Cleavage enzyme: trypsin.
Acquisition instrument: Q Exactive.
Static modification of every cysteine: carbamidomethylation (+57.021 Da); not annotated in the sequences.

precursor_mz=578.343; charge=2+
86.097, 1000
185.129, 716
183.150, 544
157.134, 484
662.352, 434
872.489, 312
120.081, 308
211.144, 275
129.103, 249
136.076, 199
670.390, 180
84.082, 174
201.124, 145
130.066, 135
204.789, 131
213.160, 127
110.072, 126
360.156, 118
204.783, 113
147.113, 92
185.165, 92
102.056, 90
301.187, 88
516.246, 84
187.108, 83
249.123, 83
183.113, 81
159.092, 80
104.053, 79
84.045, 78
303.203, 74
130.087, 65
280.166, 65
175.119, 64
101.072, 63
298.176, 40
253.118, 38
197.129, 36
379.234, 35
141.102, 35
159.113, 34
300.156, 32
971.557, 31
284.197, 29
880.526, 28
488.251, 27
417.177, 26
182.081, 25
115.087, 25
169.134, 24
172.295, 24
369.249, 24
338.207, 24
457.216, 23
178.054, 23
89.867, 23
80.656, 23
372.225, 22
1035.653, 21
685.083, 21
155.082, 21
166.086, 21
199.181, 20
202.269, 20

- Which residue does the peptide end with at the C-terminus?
  It is lysine (K).

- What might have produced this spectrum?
  #1 AIVPLPFDGVK - fairly high

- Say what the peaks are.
  y1 = 147.113, y3 = 303.203, y6 = 662.352, y8 = 872.489, y9 = 971.557, b2 = 185.129, b3 = 284.197, y1-H2O = 129.103, y1-NH3 = 130.087, a2 = 157.134, internal-VP-CO = 169.134, internal-PL-CO = 183.150, internal-IV-CO = 185.165, internal-VP = 197.129, internal-PL = 211.144, internal-IV = 213.160, internal-PFD = 360.156, internal-PFDG = 417.177, internal-PFDGV = 516.246, Imm-K-NH3 = 84.082, Imm-L/I = 86.097, Imm-F = 120.081